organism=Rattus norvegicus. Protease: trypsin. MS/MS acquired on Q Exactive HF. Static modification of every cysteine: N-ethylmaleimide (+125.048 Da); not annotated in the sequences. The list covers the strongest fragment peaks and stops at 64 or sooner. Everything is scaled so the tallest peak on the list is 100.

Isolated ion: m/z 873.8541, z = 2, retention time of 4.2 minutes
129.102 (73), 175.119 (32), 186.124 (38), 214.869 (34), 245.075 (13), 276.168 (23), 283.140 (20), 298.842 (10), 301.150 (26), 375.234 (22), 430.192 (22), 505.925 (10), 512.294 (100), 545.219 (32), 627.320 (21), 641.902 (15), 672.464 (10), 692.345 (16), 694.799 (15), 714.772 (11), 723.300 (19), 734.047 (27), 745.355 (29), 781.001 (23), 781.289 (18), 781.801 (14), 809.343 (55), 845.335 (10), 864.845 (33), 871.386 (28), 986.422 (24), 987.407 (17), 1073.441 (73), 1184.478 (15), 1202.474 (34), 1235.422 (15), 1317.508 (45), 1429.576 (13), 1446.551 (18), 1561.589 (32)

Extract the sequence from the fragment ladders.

In neutral form, the 2+ precursor at m/z 873.8541 has a mass of 1745.694 Da.

We read the y series from the C-terminus, starting from water plus a proton (19.018):
y1 175.119: +156.101 = R
y2 276.168: +101.049 = T
y3 375.234: +99.066 = V
y4 512.294: +137.060 = H
y5 627.320: +115.026 = D
y7 871.386: +244.066 = perhaps D + E (order unknown)
y8 986.422: +115.036 = D
y9 1073.441: +87.019 = S
y10 1202.474: +129.033 = E
y11 1317.508: +115.034 = D
y12 1446.551: +129.043 = E
y13 1561.589: +115.038 = D
From: last y ion; to: whole peptide (MH+); difference: 185.11 = perhaps G + K (order unknown)

From a start of one proton (1.007), the b ions read from the N-terminal end:
b2 186.124: +185.117 = perhaps G + K (order unknown)
b3 301.150: +115.026 = D
b4 430.192: +129.042 = E
b5 545.219: +115.027 = D
b? 1235.422: +690.203 = an open gap

These singly charged ions give only part of the sequence: (185.117 Da)DEDESD(244.066 Da)DHVTR.

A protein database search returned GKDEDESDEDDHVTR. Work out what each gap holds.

- GK: calculated 185.116, observed 185.117
- ED: calculated 244.070, observed 244.066
The whole peptide comes to 1745.698 Da, against 1745.694 measured.

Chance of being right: 99%
Interpreted peaks:
175.119  y1
276.168  y2
375.234  y3
512.294  y4
627.320  y5
871.386  y7
986.422  y8
1073.441  y9
1202.474  y10
1317.508  y11
1446.551  y12
1561.589  y13
781.289  y13++
845.335  y14++
186.124  b2
301.150  b3
430.192  b4
545.219  b5
1235.422  b11
1184.478  y10-H2O
714.772  y12-H2O++
283.140  b3-H2O
864.845  parent-H2O++
245.075  int DE